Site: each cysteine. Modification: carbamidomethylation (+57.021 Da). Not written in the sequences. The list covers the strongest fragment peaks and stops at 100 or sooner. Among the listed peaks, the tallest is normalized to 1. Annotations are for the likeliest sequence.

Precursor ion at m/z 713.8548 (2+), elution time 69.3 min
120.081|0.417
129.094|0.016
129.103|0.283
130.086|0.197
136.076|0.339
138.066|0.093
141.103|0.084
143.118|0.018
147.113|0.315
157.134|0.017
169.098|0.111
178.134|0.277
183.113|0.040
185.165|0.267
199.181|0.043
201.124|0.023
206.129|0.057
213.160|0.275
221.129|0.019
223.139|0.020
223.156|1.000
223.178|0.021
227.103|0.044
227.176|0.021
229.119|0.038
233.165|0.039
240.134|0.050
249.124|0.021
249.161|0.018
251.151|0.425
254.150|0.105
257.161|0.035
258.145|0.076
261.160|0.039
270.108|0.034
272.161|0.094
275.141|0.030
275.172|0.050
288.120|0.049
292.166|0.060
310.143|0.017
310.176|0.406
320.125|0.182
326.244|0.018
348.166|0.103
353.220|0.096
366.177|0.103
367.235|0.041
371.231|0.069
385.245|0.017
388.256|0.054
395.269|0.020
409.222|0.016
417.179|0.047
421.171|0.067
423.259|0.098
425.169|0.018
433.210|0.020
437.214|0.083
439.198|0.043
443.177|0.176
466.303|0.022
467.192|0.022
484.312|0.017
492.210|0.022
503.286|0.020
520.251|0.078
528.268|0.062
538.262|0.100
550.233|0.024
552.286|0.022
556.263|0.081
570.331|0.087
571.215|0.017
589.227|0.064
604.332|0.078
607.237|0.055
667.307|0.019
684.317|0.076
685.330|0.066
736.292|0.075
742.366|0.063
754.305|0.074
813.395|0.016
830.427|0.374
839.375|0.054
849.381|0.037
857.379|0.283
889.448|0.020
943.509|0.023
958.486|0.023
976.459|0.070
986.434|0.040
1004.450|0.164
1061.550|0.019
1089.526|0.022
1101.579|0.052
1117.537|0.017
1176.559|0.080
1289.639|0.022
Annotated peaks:
imm F	120.081
y(1)-H2O+	129.103
y(1)-NH3+	130.086
imm Y	136.076
y(1)+	147.113
int. ID-CO	201.124
int. TF-CO	221.129
a(2)+	223.156
int. ID	229.119
int. FI-CO	233.165
int. TF	249.124
b(2)+	251.151
int. FI	261.160
int. DAT-H2O	270.108
int. DAT	288.120
y(2)-H2O+	292.166
y(2)+	310.176
int. FGD	320.125
b(3)-H2O+	348.166
b(3)+	366.177
a(4)+	409.222
int. TFGD	421.171
y(3)+	423.259
int. GDFI	433.210
b(4)+	437.214
int. FGDF	467.192
b(5)-H2O+	520.251
b(5)+	538.262
y(4)+	570.331
b(6)+	685.330
b(8)-H2O+	839.375
b(8)+	857.379
y(7)+	889.448
a(9)+	976.459
b(9)-H2O+	986.434
b(9)+	1004.450
b(10)+	1117.537
y(10)+	1176.559
y(11)+	1289.639
Hits:
  HIDATFGDFIYK 0.99
Modified residues: none | Formula: C68H95N15O19 | Explained intensity: 59% | Backbone bonds with an ion: 10 of 11 | Protein match: Uncharacterized protein (TDE_2392, Q73JM5)
Another precursor seems to contribute: VLLSAIPETDLQK, 2+, precursor 713.91. Ions: b(2)+ 213.160, y(2)+ 275.172, b(3)+ 326.244, y(3)+ 388.256, b(5)+ 484.312, y(4)+ 503.286, y(5)+ 604.332, y(7)+ 830.427, y(8)+ 943.509, y(10)+ 1101.579

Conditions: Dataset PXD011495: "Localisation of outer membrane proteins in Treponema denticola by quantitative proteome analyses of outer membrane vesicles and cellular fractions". The sample was taken from Treponema denticola ATCC 35405. Label-free proteomics of Treponema denticola outer membrane vesicles and cellular fractions to localise outer membrane proteins and lipoproteins. Whole cell samples are compared with other fractions across replicates. Sample details: strain: ATCC 35405. Protease used: trypsin. Instrument: Q Exactive (fragmentation by HCD).